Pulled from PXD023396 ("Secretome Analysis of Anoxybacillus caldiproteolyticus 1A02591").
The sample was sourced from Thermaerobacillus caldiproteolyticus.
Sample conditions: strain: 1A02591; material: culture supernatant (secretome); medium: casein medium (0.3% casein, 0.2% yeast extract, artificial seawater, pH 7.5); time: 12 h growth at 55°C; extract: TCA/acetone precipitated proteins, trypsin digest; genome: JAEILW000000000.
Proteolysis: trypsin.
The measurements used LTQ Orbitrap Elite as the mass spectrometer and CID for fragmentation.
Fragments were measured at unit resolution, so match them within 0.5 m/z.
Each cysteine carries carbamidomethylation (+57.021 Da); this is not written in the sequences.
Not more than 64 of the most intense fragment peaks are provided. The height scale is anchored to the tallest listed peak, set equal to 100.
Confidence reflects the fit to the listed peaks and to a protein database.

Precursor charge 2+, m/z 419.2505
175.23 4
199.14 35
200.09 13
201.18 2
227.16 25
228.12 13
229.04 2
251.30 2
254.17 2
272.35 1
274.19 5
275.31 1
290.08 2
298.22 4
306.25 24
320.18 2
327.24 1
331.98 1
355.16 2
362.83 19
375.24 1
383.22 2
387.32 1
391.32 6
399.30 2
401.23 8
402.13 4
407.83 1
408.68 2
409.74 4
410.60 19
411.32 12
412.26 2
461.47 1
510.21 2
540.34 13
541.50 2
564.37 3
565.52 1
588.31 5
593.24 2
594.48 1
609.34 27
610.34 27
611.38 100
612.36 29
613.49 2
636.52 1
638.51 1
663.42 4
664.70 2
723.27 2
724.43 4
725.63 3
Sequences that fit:
  LLAEHVR: 99%
Modifications: none
Chemical formula: C37H64N12O10
Calculated monoisotopic mass: 836.4868 Da
Mass error: -0.5 ppm
Intensity explained: 67%
Stretches of unproven order: none
What each peak is: y1 (175.23); y2 (274.19); y3 (411.32); y4 (540.34); y5 (611.38); y5(2+) (306.25); y6 (724.43); y6(2+) (362.83); b2 (227.16); b3 (298.22); b5 (564.37); b6 (663.42); a2 (199.14); precursor-18(2+) (410.60); y3 isotope (412.26); y4 isotope (541.50); b5 isotope (565.52); y5 isotope (612.36)